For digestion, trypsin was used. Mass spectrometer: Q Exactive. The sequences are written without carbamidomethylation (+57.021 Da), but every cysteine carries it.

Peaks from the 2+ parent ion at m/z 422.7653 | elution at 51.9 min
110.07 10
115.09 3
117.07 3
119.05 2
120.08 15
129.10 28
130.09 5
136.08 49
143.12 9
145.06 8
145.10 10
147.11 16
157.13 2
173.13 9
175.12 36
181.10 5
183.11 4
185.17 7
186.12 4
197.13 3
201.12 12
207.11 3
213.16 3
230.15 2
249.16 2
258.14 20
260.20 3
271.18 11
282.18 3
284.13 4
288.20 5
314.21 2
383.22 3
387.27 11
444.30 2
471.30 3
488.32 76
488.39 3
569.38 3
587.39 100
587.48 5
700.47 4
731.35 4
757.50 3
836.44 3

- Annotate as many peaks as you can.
  y(1) +R (175.12) | y(2) +I (288.20) | y(3) +V (387.27) | y(4) +T (488.32) | y(5) +V (587.39) | y(6) +I (700.47) | y(7) +G (757.50) | b(2) +SG (145.06) | b(3) +I (258.14) | y(2)-17 (271.18) | y(4)-17 (471.30) | y(5)-18 (569.38) | a(2) (117.07) | a(3) (230.15) | int. VT-28 (173.13) | int. VT-18 (183.11) | int. IV-28 (185.17) | int. VT (201.12) | int. IV (213.16) | int. IVT (314.21)

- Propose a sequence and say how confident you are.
  * SGIVTVIR [firm, 99%]

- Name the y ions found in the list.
  y1, y2, y3, y4, y5, y6 and y7.

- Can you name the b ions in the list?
  b2 and b3.

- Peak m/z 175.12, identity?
  m/z 175.12 is y(1): the last residue (R), charge 1+.